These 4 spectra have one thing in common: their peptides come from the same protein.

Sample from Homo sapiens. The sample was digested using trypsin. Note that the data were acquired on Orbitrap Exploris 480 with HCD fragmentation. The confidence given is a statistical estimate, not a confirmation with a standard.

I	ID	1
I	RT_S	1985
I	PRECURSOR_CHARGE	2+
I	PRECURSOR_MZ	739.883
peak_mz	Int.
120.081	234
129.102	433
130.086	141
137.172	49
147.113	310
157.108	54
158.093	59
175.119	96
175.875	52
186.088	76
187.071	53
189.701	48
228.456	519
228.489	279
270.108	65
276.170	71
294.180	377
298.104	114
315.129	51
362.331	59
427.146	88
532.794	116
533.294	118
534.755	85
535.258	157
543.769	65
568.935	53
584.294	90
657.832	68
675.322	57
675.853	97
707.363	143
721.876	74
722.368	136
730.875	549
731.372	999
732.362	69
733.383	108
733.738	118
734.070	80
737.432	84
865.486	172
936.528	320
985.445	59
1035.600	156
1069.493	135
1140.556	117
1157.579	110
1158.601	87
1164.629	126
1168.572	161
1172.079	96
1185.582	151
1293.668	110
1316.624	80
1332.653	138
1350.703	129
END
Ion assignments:
| m/z | ion |
|---|---|
| 147.113 | y1 |
| 294.180 | y2 |
| 737.432 | y6 |
| 865.486 | y7 |
| 936.528 | y8 |
| 1035.600 | y9 |
| 1164.629 | y10 |
| 1293.668 | y11 |
| 1350.703 | y12 |
| 675.853 | y12(2+) |
| 186.088 | b2 |
| 315.129 | b3 |
| 543.769 | b10(2+) |
| 1185.582 | b11 |
| 1332.653 | b12 |
| 129.102 | y1-18 |
| 130.086 | y1-17 |
| 276.170 | y2-18 |
| 298.104 | b3-17 |
| 427.146 | b4-17 |
| 1069.493 | b10-17 |
| 534.755 | b10-18(2+) |
| 535.258 | b10-17(2+) |
| 1168.572 | b11-17 |
| 584.294 | b11-18(2+) |
| 657.832 | b12-18(2+) |
| 158.093 | a2 |
| 730.875 | parent-18(2+) |
| 731.372 | parent-17(2+) |
| 187.071 | int(GE) |
| 120.081 | immonium F |
Best match: QGEEVAQRSTVFK
ID confidence: almost certain, 99%

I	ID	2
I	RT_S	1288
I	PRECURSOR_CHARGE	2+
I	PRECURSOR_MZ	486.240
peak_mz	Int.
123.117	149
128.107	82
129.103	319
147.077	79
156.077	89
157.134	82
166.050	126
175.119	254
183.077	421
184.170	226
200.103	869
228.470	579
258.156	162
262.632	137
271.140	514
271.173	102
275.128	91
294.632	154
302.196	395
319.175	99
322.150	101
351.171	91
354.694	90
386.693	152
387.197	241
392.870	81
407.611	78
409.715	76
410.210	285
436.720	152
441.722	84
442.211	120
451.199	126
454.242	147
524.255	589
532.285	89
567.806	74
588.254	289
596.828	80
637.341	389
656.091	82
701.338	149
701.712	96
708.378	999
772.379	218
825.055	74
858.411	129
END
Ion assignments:
| m/z | ion |
|---|---|
| 175.119 | y1 |
| 322.150 | y2 |
| 451.199 | y3 |
| 588.254 | y4 |
| 294.632 | y4(2+) |
| 701.338 | y5 |
| 351.171 | y5(2+) |
| 772.379 | y6 |
| 386.693 | y6(2+) |
| 200.103 | b2 |
| 271.140 | b3 |
| 258.156 | y2-64 |
| 387.197 | y3-64 |
| 524.255 | y4-64 |
| 262.632 | y4-64(2+) |
| 637.341 | y5-64 |
| 319.175 | y5-64(2+) |
| 708.378 | y6-64 |
| 354.694 | y6-64(2+) |
| 441.722 | y7-18(2+) |
| 442.211 | y7-17(2+) |
| 183.077 | b2-17 |
| 454.242 | parent-64(2+) |
Best match: AQALHEM(ox)R
ID confidence: almost certain, 99%

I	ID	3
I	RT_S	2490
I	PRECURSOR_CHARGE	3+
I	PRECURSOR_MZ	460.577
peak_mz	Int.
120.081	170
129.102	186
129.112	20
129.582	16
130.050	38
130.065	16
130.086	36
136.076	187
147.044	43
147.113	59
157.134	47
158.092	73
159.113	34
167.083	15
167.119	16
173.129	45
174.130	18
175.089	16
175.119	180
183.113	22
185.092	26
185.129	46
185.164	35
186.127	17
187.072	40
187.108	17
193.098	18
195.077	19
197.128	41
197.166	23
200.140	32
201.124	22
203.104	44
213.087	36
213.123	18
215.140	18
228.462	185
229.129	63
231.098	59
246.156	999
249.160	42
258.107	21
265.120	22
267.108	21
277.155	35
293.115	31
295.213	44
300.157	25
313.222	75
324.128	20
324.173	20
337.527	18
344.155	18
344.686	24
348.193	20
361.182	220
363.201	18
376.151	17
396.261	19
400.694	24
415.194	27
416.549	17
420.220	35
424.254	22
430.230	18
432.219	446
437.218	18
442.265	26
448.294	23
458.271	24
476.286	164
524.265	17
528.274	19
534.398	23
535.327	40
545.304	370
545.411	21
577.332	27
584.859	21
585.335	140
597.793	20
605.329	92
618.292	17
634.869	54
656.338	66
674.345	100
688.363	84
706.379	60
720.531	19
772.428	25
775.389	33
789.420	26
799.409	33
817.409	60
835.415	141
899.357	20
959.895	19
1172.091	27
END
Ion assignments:
| m/z | ion |
|---|---|
| 175.119 | y1 |
| 246.156 | y2 |
| 361.182 | y3 |
| 432.219 | y4 |
| 545.304 | y5 |
| 674.345 | y6 |
| 775.389 | y7 |
| 200.140 | b2 |
| 313.222 | b3 |
| 476.286 | b4 |
| 605.329 | b5 |
| 706.379 | b6 |
| 835.415 | b7 |
| 158.092 | y1-17 |
| 229.129 | y2-17 |
| 344.155 | y3-17 |
| 415.194 | y4-17 |
| 528.274 | y5-17 |
| 656.338 | y6-18 |
| 183.113 | b2-17 |
| 295.213 | b3-18 |
| 458.271 | b4-18 |
| 688.363 | b6-18 |
| 344.686 | b6-18(2+) |
| 817.409 | b7-18 |
| 448.294 | a4 |
| 577.332 | a5 |
| 157.134 | int(AL-28) |
| 185.129 | int(AL) |
| 187.072 | int(AD) |
| 203.104 | int(ET-28) |
| 213.087 | int(ET-18) |
| 231.098 | int(ET) |
| 249.160 | int(LY-28) |
| 258.107 | int(ADA) |
| 265.120 | int(YE-28) |
| 277.155 | int(LY) |
| 293.115 | int(YE) |
| 300.157 | int(LAD) |
| 348.193 | int(ALY) |
| 129.112 | immonium R |
| 136.076 | immonium Y |
Best match: KALYETELADAR
ID confidence: almost certain, 99%

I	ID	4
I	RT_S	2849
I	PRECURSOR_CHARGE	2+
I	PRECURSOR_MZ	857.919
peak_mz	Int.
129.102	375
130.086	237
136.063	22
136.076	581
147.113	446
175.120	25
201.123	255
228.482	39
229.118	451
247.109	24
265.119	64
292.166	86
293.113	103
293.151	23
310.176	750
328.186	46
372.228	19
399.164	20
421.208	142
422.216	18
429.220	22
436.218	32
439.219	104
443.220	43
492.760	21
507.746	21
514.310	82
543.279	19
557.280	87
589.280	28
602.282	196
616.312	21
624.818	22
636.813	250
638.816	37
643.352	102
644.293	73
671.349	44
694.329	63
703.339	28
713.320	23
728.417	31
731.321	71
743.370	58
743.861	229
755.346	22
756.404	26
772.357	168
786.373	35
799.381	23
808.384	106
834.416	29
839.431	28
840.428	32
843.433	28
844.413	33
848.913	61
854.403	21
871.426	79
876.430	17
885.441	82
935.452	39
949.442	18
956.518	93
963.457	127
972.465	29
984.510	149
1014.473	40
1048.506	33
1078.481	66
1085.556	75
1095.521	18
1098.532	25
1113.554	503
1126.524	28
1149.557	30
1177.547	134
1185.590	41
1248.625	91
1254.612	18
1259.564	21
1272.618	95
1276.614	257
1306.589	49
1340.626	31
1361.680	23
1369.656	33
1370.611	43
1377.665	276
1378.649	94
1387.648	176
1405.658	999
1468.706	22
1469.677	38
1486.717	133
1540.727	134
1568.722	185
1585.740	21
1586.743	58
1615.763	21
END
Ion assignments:
| m/z | ion |
|---|---|
| 147.113 | y1 |
| 310.176 | y2 |
| 439.219 | y3 |
| 602.282 | y4 |
| 731.321 | y5 |
| 844.413 | y6 |
| 972.465 | y7 |
| 1185.590 | y9 |
| 1272.618 | y10 |
| 636.813 | y10(2+) |
| 1387.648 | y11 |
| 694.329 | y11(2+) |
| 1486.717 | y12 |
| 743.861 | y12(2+) |
| 1615.763 | y13 |
| 808.384 | y13(2+) |
| 229.118 | b2 |
| 328.186 | b3 |
| 743.370 | b7 |
| 871.426 | b8 |
| 436.218 | b8(2+) |
| 984.510 | b9 |
| 492.760 | b9(2+) |
| 1113.554 | b10 |
| 557.280 | b10(2+) |
| 1276.614 | b11 |
| 638.816 | b11(2+) |
| 1405.658 | b12 |
| 703.339 | b12(2+) |
| 1568.722 | b13 |
| 129.102 | y1-18 |
| 130.086 | y1-17 |
| 292.166 | y2-18 |
| 293.151 | y2-17 |
| 421.208 | y3-18 |
| 713.320 | y5-18 |
| 1254.612 | y10-18 |
| 1370.611 | y11-17 |
| 1468.706 | y12-18 |
| 799.381 | y13-18(2+) |
| 854.403 | b8-17 |
| 201.123 | a2 |
| 843.433 | a8 |
| 956.518 | a9 |
| 1085.556 | a10 |
| 1248.625 | a11 |
| 1377.665 | a12 |
| 1540.727 | a13 |
| 848.913 | parent-18(2+) |
| 265.119 | int(EY-28) |
| 293.113 | int(EY) |
| 429.220 | int(SGRQ) |
| 136.076 | immonium Y |
Best match: VEVDSGRQIEYEYK
ID confidence: almost certain, 99%

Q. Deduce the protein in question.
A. Lamin-B1 (LMNB1, P20700).

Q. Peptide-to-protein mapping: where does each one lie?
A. KALYETELADAR (79-90), VEVDSGRQIEYEYK (228-241), AQALHEMR (243-250), QGEEVAQRSTVFK (535-547).

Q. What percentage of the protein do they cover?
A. A total of 47 of 586 residues (8%).